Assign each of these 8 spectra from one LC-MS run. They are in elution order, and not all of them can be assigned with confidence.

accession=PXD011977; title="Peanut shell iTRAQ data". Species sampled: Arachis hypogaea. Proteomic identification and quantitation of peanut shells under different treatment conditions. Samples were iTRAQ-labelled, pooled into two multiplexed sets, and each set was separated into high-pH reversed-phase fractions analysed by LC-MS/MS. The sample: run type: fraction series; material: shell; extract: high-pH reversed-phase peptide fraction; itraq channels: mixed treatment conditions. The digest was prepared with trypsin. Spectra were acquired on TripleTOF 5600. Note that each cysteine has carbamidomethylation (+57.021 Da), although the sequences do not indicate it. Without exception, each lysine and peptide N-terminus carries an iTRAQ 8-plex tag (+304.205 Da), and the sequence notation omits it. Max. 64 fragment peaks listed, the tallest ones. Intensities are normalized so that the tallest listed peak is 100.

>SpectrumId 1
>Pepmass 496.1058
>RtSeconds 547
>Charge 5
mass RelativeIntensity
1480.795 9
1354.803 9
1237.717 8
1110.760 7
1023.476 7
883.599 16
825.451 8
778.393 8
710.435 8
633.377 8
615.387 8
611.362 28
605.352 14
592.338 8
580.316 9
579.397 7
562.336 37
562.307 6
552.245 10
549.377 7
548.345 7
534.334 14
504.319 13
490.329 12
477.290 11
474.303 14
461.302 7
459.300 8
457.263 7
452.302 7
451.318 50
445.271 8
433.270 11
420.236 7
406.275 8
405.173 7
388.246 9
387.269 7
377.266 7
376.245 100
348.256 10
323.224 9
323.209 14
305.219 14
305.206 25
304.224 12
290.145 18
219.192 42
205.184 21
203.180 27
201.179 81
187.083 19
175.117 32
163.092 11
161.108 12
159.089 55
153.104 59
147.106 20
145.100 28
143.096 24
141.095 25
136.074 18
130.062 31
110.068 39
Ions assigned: 159.089: imm W, 348.256: a1, 376.245: b1, 451.318: y1, 534.334: a2, 562.336: b2, 605.352: int GKD, 615.387: y8^3+, 633.377: b3, 1110.760: y4, 1237.717: b6, 1354.803: y6, 1480.795: b8
Peptide call: AWAGKDENIKK
Certainty: strong

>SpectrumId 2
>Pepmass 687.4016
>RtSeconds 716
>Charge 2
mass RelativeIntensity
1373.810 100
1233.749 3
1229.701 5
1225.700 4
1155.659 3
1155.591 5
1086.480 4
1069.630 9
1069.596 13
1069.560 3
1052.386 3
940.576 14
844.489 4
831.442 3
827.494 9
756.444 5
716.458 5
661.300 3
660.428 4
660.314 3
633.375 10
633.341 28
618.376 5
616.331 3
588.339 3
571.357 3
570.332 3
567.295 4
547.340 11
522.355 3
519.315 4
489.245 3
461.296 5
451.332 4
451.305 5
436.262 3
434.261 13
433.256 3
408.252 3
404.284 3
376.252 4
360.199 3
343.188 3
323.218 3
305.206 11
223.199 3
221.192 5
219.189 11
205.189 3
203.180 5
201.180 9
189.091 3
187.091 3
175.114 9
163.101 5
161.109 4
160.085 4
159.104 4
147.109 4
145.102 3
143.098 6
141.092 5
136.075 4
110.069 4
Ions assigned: 434.261: b1, 547.340: b2, 570.332: y6, 618.376: b3, 756.444: y8, 827.494: y9, 940.576: y10, 1373.810: prec
Peptide call: EIASVGPAAVR
Certainty: weak

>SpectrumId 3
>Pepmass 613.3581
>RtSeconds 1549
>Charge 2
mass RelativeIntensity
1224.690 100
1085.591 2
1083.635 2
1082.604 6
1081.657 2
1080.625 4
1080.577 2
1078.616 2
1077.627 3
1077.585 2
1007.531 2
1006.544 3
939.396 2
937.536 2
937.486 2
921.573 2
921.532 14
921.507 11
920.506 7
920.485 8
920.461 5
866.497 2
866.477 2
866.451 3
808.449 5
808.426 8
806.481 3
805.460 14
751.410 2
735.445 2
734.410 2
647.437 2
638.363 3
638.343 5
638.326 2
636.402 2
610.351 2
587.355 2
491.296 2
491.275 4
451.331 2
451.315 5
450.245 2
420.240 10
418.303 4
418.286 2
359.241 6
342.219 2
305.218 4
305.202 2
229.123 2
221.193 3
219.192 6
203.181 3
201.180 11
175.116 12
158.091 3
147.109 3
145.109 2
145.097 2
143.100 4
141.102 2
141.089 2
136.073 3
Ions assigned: 158.091: y1-NH3, 175.116: y1, 418.303: b1, 450.245: y4, 751.410: y7, 808.426: y8
Peptide call: IGSTIFGAR
Certainty: weak
Apparently also in the isolation window: DAFVEALR/2 at m/z 612.85, with 359.241: y3, 491.275: b2, 638.343: b3, 805.460: y7, 866.451: b5, 937.486: b6

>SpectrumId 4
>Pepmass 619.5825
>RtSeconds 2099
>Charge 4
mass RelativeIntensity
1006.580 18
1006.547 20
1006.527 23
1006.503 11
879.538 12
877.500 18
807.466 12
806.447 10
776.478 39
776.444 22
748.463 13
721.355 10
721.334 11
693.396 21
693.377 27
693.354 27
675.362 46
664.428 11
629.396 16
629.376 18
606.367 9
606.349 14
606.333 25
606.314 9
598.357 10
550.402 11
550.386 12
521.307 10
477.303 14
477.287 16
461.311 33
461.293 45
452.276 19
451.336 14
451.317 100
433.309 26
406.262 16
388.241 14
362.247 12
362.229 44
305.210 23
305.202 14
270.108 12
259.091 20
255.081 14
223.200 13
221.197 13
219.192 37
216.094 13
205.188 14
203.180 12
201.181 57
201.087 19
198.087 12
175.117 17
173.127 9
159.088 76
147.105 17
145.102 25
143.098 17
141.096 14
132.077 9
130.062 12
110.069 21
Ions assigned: no ion series assigned
Peptide call: unidentified

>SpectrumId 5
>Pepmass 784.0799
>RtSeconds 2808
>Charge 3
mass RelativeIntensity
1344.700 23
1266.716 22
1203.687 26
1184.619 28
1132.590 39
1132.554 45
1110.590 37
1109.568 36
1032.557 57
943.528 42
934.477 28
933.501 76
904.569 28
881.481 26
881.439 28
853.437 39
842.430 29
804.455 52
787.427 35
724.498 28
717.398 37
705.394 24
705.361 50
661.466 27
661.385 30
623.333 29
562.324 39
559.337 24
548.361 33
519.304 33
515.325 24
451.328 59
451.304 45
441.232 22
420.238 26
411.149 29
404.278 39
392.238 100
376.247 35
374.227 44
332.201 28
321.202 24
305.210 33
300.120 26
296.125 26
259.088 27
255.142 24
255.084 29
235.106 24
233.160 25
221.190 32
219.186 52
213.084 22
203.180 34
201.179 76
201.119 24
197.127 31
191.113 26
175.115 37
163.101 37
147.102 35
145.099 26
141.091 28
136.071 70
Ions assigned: no ion series assigned
Peptide call: not identified

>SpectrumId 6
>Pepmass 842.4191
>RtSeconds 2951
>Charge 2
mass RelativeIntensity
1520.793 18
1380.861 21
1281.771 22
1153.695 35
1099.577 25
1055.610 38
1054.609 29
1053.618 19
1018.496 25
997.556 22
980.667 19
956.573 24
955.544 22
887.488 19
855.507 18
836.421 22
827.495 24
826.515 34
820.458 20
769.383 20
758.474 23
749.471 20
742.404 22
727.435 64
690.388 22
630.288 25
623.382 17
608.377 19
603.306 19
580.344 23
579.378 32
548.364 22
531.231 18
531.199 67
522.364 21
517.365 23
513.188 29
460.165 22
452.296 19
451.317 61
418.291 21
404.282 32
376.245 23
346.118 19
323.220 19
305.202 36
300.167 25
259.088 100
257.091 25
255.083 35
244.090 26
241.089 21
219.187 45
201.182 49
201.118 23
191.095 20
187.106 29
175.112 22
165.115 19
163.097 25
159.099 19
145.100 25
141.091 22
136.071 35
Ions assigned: no ion series assigned
Peptide call: no peptide assigned

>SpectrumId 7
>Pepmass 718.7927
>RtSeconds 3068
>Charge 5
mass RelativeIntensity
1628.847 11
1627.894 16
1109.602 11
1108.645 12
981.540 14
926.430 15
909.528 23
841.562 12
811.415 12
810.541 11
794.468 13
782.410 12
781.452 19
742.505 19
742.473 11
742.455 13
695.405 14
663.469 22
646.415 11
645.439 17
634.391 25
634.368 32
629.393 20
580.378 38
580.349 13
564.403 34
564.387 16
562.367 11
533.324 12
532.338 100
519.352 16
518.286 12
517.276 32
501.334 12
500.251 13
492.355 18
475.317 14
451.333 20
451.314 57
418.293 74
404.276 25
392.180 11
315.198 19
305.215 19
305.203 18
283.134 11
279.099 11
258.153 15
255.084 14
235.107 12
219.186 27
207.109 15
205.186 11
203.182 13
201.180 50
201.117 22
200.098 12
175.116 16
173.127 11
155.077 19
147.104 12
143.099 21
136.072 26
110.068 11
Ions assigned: no ion series assigned
Peptide call: unidentified

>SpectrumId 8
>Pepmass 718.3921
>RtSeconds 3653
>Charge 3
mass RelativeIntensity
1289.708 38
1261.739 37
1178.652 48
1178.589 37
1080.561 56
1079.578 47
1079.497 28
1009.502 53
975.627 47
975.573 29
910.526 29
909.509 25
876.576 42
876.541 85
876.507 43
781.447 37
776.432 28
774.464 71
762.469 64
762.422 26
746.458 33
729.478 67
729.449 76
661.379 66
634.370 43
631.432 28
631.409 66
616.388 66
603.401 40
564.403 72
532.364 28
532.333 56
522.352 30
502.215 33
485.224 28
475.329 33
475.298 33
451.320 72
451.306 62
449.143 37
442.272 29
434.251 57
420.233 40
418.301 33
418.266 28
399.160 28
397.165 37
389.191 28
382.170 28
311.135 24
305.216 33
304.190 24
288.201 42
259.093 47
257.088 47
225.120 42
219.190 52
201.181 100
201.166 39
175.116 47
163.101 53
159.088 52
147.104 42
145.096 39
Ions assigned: 175.116: y1, 288.201: y2, 532.333: b3, 616.388: y5, 631.409: b4, 729.449: y6, 876.541: y7, 975.573: y8, 1178.589: b9
Peptide call: GLGVMSDDVVFLSQLIR
Certainty: moderate